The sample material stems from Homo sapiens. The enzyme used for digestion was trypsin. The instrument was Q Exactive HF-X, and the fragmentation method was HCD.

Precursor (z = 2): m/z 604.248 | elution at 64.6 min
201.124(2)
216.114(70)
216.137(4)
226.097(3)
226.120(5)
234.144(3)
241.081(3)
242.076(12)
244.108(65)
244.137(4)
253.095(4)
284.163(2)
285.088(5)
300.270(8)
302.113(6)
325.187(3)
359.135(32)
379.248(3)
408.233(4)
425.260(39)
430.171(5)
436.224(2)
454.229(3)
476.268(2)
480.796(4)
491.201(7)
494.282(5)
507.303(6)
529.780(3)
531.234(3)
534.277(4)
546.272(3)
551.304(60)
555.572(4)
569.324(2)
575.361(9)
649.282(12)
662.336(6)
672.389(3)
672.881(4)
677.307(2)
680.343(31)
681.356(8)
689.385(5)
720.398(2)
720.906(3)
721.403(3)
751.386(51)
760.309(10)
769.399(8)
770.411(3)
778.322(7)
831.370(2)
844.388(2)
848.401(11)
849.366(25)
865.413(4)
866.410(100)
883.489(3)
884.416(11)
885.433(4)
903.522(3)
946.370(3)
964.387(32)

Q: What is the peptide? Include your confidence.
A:
* GWDAEGS[Phospho]PFR[Label:13C(6)] | almost certain

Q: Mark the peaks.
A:
ion	m/z
y3	425.26
y5	649.28
y6	778.32
y7	849.37
y8	964.39
b2	244.11
b3	359.14
b4	430.17
y3-NH3	408.23
y4-H3PO4	494.28
y5-H3PO4	551.30
y6-H3PO4	680.34
y6-H2O	760.31
y7-H3PO4	751.39
y8-H3PO4	866.41
y8-H2O	946.37
b2-H2O	226.10
a2	216.11
int WD	302.11

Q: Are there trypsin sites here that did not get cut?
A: None were missed.